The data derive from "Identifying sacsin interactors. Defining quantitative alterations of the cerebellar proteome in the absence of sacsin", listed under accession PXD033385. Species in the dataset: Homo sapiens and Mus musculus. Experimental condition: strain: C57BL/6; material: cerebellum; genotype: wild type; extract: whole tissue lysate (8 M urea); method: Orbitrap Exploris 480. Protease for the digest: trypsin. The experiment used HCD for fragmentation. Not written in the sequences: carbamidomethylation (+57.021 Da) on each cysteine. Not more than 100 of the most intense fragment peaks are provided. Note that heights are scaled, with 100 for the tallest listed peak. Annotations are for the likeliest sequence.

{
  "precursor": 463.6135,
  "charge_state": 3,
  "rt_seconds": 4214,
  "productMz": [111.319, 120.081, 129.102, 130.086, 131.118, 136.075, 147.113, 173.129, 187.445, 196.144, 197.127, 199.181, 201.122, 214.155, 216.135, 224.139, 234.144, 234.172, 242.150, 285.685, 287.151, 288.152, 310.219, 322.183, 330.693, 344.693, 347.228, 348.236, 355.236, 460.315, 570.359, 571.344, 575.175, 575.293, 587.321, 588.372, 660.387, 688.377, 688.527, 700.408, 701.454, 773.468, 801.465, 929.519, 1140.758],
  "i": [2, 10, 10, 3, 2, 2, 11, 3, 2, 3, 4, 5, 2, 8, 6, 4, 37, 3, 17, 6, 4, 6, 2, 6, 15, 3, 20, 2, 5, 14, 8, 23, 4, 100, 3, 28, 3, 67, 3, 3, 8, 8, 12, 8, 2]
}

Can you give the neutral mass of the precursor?
Neutral mass: 1387.819 Da; formula: (m/z − 1.00728) × 3.

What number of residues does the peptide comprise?
12 residues.

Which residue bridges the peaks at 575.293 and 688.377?
A residue mass of 113.084, that of leucine or isoleucine (L/I), matches the observed gap of 113.084.

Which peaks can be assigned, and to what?
ion	m/z
y1	147.113
y2	234.144
y3	347.228
y4	460.315
y5	588.372
y6	701.454
b5	575.293
b5 2+	288.152
b6	688.377
b6 2+	344.693
b7	801.465
b8	929.519
y1-H2O	129.102
y1-NH3	130.086
y2-H2O	216.135
y5-H2O	570.359
y5-NH3	571.344
y5-H2O 2+	285.685
b2-NH3	287.151
a6	660.387
a7	773.468
internal IS-CO	173.129
internal IS	201.122
internal IQ-CO	214.155
internal IQ	242.150
internal IIQ	355.236
imm(F)	120.081

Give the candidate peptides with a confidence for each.
FRVGDIIQIISK - 99%

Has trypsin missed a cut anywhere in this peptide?
Missed cleavage count: 1; located after R2.

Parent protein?
Peripheral plasma membrane protein CASK (CASK, O14936, Homo sapiens), residues 640 to 651; number of other genes with the same peptide: 1.